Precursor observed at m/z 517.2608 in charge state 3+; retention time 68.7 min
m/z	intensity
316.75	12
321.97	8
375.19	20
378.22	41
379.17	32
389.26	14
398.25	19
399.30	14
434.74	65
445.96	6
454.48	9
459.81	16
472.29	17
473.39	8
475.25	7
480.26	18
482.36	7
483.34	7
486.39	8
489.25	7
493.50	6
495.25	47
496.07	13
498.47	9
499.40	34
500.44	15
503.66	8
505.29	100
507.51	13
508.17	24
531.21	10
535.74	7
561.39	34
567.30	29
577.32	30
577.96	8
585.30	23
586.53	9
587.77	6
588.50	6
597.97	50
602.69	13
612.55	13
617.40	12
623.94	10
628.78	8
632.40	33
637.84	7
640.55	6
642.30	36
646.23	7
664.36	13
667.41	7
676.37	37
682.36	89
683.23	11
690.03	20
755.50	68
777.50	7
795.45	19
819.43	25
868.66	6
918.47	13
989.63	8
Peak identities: y3 (379.17), y4 (480.26), y5 (567.30), y6 (682.36), y7 (795.45), y7++ (398.25), y12++ (637.84), b5 (472.29), b6 (585.30), b7 (642.30), b8 (755.50), b8++ (378.22), b9 (868.66), b9++ (434.74), b11++ (535.74), y8-H2O++ (445.96), b12-H2O++ (577.32), y13-H2O++ or y6-H2O (664.36), y6 isotope (683.23)
Best match: M(ox)GAPVIGLIDSTGM(ox)R
Chance of being right: 0.99
Formula: C64H112N18O22S2; Monoisotopic mass: 1548.7640 Da; Share of listed intensity explained: 42%; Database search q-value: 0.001; Protein match: Acetyl-CoA carboxylase, carboxyltransferase component (SAMN02745229_02303, A0A1M5ZIK5); Location: 90-104; Species: Butyrivibrio fibrisolvens; Residues the ladder does not order: M1-A3, P4-V5, G13-R15

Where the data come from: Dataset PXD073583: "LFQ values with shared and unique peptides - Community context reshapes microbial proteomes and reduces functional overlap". Sample details: medium: YCFA medium. The protease here was trypsin. For these spectra the fragmentation method was CID. MS2 resolution: low (0.5 m/z tolerance).